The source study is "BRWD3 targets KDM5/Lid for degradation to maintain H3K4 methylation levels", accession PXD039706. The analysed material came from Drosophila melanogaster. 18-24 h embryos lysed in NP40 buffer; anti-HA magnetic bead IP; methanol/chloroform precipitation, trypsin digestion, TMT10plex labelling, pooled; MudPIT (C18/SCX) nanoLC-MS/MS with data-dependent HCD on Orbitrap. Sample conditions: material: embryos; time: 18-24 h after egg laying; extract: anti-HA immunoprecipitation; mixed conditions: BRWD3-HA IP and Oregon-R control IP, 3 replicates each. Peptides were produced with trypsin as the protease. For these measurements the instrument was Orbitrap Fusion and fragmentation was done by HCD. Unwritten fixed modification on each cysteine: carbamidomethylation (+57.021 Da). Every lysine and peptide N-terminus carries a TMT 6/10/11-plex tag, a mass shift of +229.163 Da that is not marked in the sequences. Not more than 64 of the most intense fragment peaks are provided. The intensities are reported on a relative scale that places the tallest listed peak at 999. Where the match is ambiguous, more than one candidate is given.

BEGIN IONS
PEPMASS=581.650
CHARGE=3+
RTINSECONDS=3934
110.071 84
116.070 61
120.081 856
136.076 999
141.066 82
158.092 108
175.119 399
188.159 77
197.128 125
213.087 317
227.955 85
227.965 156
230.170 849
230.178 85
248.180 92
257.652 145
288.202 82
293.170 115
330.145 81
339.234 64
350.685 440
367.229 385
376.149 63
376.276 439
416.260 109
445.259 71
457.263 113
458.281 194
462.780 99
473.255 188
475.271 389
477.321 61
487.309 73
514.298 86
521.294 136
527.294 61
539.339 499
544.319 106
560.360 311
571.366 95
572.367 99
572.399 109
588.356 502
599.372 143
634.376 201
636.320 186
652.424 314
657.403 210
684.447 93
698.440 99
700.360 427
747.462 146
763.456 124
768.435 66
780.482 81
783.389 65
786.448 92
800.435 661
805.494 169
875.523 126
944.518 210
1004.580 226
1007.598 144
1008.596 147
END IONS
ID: HFADVGTELQQLR (0.99)
Elemental formula: C74[13C]4H124N21[15N]O23
Calculated mass: 1741.9314 Da
Matched intensity: 36%
Bonds covered: 11 of 12
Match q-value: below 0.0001
Protein's organism: Drosophila melanogaster
Observed mass: 1741.928 Da
Peaks accounted for: {"imm(H)": 110.071, "imm(F)": 120.081, "y1-NH3": 158.092, "y1": 175.119, "whole tag": 230.170, "b2²⁺": 257.652, "y2": 288.202, "b3²⁺": 293.170, "a1": 339.234, "b4²⁺": 350.685, "b1": 367.229, "y3": 416.260, "b2": 514.298, "y4-NH3": 527.294, "y4": 544.319, "y5": 657.403, "b4": 700.360, "y6-H2O": 768.435, "y6": 786.448, "y8": 944.518}